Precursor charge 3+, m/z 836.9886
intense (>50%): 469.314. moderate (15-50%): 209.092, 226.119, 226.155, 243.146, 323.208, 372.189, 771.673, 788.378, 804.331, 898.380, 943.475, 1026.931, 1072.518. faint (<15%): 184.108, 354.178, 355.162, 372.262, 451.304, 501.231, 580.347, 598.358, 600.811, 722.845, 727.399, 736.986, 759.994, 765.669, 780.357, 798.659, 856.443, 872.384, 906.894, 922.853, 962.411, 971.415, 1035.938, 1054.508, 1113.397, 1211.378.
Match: NKEES(+79.97)S(+79.97)DDEDKESEEEPPKK
How sure: firm
Mods: phosphorylation on S5 and phosphorylation on S6; Formula: C94H151N25O51P2; Precursor error: -1.0 ppm; Observed mass: 2507.944 Da; Residues whose order the peaks leave open: N1-K2, S5-D7, E9-D10, P18-K20
Ion assignments:
* 469.314 = y4+
* 943.475 = y8+
* 1072.518 = y9+
* 323.208 = PPK internal
* 226.119 = b2-NH3+
* 804.331 = parent-H3PO4+++
* 226.155 = PK internal
* 372.189 = b3+
* 243.146 = b2+
* 372.262 = y3+
* 600.811 = y10++
* 501.231 = b4+
* 598.358 = y5+
* 1054.508 = y9-H2O+
* 856.443 = y7+
* 727.399 = y6+
* 451.304 = y4-H2O+
* 354.178 = b3-H2O+
* 780.357 = y13++
* 722.845 = y12++
* 580.347 = y5-H2O+
* 872.384 = y15-H3PO4++
* 355.162 = b3-NH3+
* 1211.378 = b10-H3PO4+

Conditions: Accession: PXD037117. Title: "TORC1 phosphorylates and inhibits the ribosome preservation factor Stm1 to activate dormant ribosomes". The study's record names Saccharomyces cerevisiae and Homo sapiens. Sample conditions: extract: phosphopeptides (Fe(III)-IMAC enrichment). Recorded on Orbitrap Fusion Lumos.